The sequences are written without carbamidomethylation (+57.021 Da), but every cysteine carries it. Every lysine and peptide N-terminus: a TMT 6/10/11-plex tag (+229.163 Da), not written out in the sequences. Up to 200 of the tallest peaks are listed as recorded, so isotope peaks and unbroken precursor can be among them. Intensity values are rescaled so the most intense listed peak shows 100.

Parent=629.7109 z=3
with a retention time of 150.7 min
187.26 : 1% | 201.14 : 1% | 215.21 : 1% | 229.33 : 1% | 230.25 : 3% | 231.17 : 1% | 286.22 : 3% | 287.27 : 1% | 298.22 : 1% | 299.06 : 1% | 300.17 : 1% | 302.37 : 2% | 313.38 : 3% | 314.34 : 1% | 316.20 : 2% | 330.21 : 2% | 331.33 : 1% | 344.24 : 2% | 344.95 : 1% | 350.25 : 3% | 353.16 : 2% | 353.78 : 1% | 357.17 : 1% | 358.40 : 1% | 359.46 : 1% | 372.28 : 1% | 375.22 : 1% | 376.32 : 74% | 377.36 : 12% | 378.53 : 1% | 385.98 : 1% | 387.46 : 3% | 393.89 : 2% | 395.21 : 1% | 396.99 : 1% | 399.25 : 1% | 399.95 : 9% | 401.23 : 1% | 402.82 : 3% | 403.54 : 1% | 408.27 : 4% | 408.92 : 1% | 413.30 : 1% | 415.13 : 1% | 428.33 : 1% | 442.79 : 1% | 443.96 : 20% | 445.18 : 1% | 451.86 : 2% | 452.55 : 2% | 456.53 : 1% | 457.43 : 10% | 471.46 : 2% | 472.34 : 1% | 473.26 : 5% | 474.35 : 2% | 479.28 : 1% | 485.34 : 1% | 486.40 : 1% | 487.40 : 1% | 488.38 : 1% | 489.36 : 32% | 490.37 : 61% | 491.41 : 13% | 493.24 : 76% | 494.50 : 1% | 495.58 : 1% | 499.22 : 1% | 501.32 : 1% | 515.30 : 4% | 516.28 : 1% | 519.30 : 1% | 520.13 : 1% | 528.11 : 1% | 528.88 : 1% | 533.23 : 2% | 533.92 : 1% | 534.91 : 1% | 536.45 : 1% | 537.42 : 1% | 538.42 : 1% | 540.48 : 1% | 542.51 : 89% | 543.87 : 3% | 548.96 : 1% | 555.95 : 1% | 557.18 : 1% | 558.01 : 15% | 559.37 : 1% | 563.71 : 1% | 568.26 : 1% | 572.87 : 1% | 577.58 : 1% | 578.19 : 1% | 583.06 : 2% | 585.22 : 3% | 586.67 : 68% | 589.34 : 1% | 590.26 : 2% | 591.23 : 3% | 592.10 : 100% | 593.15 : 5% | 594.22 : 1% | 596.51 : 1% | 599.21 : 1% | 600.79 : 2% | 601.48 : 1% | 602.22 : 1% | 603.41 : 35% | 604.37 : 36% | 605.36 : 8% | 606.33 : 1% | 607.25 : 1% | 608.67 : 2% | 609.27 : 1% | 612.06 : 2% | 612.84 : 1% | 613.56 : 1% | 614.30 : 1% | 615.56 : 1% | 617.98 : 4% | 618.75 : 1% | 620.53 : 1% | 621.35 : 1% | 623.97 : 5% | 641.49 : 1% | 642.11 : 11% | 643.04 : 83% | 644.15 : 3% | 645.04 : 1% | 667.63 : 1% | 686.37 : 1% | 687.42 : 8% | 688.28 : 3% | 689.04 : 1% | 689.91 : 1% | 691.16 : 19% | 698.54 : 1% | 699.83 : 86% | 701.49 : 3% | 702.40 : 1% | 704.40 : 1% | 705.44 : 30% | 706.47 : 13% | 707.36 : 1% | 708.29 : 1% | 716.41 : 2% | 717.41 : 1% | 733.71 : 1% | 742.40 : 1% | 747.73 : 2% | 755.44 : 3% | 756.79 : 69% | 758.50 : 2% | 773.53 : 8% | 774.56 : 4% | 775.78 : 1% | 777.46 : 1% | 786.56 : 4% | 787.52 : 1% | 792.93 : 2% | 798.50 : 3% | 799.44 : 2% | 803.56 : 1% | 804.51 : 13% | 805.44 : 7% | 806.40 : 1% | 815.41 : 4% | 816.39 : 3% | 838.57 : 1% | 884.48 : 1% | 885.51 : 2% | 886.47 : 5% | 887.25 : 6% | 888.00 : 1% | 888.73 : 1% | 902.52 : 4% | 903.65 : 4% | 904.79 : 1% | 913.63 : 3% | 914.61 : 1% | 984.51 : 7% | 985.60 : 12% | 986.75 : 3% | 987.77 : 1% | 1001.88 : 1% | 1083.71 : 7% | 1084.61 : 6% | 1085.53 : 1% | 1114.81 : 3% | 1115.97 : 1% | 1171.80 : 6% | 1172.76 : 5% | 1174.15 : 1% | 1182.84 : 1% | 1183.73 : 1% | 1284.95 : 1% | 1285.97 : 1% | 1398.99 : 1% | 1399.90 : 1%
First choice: GIDLAVDAVVTDLK - confident
Elemental formula: C79[13C]8H149N17[15N]2O26 | Bonds covered: 9 of 13 | Protein match: Chaperonin 60 (PAPYR_10635, B0F464) | Precursor neutral mass: 1886.111 Da | Order not shown by the fragments: G1-D3, L4-V6
Identified fragments:
592.10 b10(2+)
542.51 b9(2+)
699.83 b12(2+)
493.24 b8(2+)
376.32 y1
756.79 b13(2+)
604.37 y3
489.36 y2
705.44 y4
691.16 b12-H2O(2+)
804.51 y5
706.47 y4 isotope
377.36 y1 isotope
642.11 b11(2+)
457.43 b7(2+)
399.95 b6(2+)
605.36 y3 isotope
1083.71 b9
984.51 b8
805.44 y5 isotope
1084.61 b9 isotope
786.56 y5-H2O
903.65 y6
515.30 b3
798.50 b6
913.63 b7
402.82 y5(2+)
799.44 b6 isotope
787.52 y5-H2O isotope
914.61 b7 isotope
516.28 b3 isotope
904.79 y6 isotope

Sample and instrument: Species sampled: Paratrimastix pyriformis. The sample: material: cells; tmt channels: differential centrifugation subcellular fractions (LOPIT). Proteins were proteolysed with trypsin. These are CID spectra acquired on Orbitrap Fusion. The fragment scans are low resolution (about ±0.5 m/z).